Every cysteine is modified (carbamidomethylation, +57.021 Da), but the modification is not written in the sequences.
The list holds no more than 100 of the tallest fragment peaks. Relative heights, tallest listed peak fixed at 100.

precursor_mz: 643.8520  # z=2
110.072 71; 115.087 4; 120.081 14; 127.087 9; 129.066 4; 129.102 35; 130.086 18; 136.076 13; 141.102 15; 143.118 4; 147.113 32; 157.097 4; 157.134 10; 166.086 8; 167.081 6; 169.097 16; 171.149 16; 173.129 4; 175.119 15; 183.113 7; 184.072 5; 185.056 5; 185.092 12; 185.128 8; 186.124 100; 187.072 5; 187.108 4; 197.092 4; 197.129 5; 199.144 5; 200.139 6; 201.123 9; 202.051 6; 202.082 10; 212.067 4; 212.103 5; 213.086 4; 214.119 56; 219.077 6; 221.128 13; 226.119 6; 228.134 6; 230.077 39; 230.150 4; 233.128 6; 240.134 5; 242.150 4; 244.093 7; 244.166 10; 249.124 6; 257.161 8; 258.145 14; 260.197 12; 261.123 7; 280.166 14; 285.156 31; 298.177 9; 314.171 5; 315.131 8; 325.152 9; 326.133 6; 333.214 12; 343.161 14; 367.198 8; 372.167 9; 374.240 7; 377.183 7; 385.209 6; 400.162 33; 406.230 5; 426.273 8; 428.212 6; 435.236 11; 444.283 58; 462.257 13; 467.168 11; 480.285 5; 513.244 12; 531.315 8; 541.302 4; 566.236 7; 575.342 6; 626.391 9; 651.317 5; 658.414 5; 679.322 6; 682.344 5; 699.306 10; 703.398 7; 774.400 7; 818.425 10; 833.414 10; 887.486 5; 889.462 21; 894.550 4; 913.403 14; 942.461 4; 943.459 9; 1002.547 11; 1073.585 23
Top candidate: NVALADQIESVK
Confidence in the match: 99%
Modifications: none; Molecular formula: C55H95N15O20; Mass error: +1.3 ppm; Explained intensity: 33%; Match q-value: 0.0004; Measured neutral mass: 1285.689 Da; Order not fixed by the main ion series: N1-V2, S10-V11
Annotation: 147.113 y1 | 333.214 y3 | 462.257 y4 | 575.342 y5 | 703.398 y6 | 818.425 y7 | 889.462 y8 | 1002.547 y9 | 1073.585 y10 | 214.119 b2 | 285.156 b3 | 129.102 y1-H2O | 130.086 y1-NH3 | 197.092 b2-NH3 | 186.124 a2 | 257.161 a3 | 315.131 internal ADQ | 428.212 internal LADQ

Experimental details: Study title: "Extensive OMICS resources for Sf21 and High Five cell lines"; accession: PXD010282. Organisms in this study: Spodoptera frugiperda and Trichoplusia ni. Experimental condition: strain: Sf21; material: cells; extract: tryptic peptides, high pH reversed-phase prefractionated; method: MaxQuant Andromeda peak list, HCD FTMS. Digested with trypsin. Multiply charged fragments may be listed at their singly charged m/z, since the data were charge-deconvoluted.